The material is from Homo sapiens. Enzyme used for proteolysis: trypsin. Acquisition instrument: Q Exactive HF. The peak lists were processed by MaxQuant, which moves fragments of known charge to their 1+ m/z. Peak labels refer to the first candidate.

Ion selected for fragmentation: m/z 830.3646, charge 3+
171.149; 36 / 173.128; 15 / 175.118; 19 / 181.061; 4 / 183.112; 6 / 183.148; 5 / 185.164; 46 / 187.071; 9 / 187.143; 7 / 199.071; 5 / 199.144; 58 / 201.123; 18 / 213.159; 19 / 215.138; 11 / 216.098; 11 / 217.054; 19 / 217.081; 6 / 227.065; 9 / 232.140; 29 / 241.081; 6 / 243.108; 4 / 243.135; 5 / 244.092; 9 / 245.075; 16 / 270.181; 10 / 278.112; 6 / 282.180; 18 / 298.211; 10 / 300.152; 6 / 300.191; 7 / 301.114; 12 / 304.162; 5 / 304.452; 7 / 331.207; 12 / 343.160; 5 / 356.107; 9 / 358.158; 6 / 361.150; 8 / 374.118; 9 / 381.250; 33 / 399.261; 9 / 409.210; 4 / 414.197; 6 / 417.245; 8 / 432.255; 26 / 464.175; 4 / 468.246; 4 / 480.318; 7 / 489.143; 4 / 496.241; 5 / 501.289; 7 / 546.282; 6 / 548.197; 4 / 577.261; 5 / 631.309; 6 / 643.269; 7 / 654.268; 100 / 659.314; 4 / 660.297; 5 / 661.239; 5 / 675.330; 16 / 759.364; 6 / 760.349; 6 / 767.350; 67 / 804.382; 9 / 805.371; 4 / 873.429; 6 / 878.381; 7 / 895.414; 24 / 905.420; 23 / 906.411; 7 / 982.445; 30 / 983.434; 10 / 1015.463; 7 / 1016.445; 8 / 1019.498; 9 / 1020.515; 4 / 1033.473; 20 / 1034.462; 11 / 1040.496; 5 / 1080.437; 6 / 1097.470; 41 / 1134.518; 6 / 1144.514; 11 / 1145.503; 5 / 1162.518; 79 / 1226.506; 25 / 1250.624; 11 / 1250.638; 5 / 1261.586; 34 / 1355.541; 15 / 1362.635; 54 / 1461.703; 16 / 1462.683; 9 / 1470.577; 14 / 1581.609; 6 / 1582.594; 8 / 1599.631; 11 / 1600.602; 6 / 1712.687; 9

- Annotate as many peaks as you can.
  {"175.118": "y1 +R", "232.140": "y2 +G", "331.207": "y3 +V", "432.255": "y4 +T", "654.268": "y5 +C(cys)", "767.350": "y6 +I", "895.414": "y7 +Q", "982.445": "y8 +S", "1097.470": "y9 +D", "1226.506": "y10 +E", "1355.541": "y11 +E", "1470.577": "y12 +D", "1599.631": "y13 +E", "1712.687": "y14 +L", "213.159": "b2 +VL", "270.181": "b3 +G", "1019.498": "b9", "1134.518": "b10 +D", "878.381": "y7-17", "1080.437": "y9-17", "1581.609": "y13-18", "1582.594": "y13-17", "496.241": "b5-17", "759.364": "b7-18", "760.349": "b7-17", "873.429": "b8-17", "185.164": "a2", "300.152": "internal LGE", "301.114": "internal GEN", "356.107": "internal EDE-18", "358.158": "internal LED", "374.118": "internal EDE", "414.197": "internal LGEN", "464.175": "internal GENY", "489.143": "internal DEED"}

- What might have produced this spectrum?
  VLGENYTLEDEEDSQIC(cys)TVGR, high, 90%

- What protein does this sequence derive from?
  116 kDa U5 small nuclear ribonucleoprotein component (EFTUD2, Q15029), residues 509 to 529.